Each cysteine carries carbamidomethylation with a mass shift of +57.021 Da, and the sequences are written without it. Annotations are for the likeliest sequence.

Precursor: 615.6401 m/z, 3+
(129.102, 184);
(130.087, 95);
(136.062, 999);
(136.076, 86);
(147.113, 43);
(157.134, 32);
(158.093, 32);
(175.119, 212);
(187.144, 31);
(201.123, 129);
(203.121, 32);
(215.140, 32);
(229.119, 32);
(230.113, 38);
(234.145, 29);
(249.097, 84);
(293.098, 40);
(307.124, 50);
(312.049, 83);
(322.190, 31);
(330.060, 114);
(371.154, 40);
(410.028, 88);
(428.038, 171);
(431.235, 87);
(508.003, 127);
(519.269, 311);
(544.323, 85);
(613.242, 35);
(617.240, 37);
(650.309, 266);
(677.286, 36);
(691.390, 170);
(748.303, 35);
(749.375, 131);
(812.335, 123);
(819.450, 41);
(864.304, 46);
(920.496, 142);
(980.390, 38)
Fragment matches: 175.119 is y1 | 691.390 is y5 | 920.496 is y7 | 812.335 is b7 | 431.235 is y3 | 544.323 is y4 | 307.124 is b5++ | 819.450 is y6 | 371.154 is b6++ | 613.242 is b5 | 158.093 is y1-NH3
Possible sequences:
1. HAM[Oxidation]QEQALTQFLQQR - confident
Mods: oxidation on M3 | Precursor mass error: -0.8 ppm | Cleavages seen: 9 of 14 | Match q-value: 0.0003

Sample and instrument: The biological material was derived from Klebsiella pneumoniae. Experimental condition: extract: phosphopeptide enrichment. Digestion was done with trypsin. MS used: TripleTOF 5600.